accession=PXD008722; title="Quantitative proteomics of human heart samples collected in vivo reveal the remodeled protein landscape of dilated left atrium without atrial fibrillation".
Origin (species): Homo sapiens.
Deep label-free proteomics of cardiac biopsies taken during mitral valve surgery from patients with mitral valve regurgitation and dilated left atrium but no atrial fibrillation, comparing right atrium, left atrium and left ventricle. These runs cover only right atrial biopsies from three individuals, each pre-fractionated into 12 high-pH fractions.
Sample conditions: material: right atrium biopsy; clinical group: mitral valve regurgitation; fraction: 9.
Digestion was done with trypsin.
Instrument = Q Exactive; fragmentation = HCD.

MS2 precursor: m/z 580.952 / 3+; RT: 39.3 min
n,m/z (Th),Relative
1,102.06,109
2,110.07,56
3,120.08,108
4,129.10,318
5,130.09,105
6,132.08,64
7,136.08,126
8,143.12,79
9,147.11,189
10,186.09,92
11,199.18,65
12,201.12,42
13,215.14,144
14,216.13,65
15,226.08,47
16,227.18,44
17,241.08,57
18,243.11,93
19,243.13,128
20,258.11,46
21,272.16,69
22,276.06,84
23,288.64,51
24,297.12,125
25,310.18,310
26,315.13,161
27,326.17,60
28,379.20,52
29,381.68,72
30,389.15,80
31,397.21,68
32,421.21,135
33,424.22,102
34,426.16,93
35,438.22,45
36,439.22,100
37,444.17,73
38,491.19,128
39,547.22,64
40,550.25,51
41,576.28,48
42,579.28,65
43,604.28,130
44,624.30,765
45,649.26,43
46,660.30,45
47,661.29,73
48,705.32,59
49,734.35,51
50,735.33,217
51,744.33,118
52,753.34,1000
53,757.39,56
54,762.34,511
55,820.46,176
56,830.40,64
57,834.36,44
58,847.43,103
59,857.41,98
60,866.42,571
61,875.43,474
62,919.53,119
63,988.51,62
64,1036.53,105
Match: SKC[+57.0215]DITGLLEGQEYK (99%)
PTMs: carbamidomethylation on C3; Elemental formula: C74H121N19O27S; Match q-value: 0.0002; Protein match: Titin (TTN, Q8WZ42); Position in protein: 16179-16193; Taxon: Homo sapiens; Measured neutral mass: 1739.834 Da
Ion assignments:
- 753.34: y6
- 624.30: y5
- 866.42: y7
- 762.34: b7
- 875.43: b8
- 129.10: y1-H2O
- 310.18: y2
- 735.33: y6-H2O
- 147.11: y1
- 315.13: internal EGQ
- 215.14: internal IT
- 421.21: y3-H2O
- 604.28: b5
- 243.13: internal LE
- 491.19: b4
- 136.08: imm Y
- 297.12: internal EGQ-H2O
- 744.33: b7-H2O
- 102.06: imm E
- 130.09: y1-NH3
- 1036.53: y9
- 847.43: a8
- 439.22: y3
- 857.41: b8-H2O
- 186.09: internal GQ
- 276.06: internal C[+57.0215]D
- 389.15: internal C[+57.0215]DI
- 444.17: internal EGQE
- 381.68: b7++
- 272.16: internal ITG
- 579.28: b11-NH3++
- 199.18: internal LL-CO
- 216.13: b2
- 988.51: b9
- 705.32: b6
- 734.35: a7
- 550.25: y4-NH3
- 576.28: a5
- 258.11: internal QE
- 438.22: b8++
- 227.18: internal LL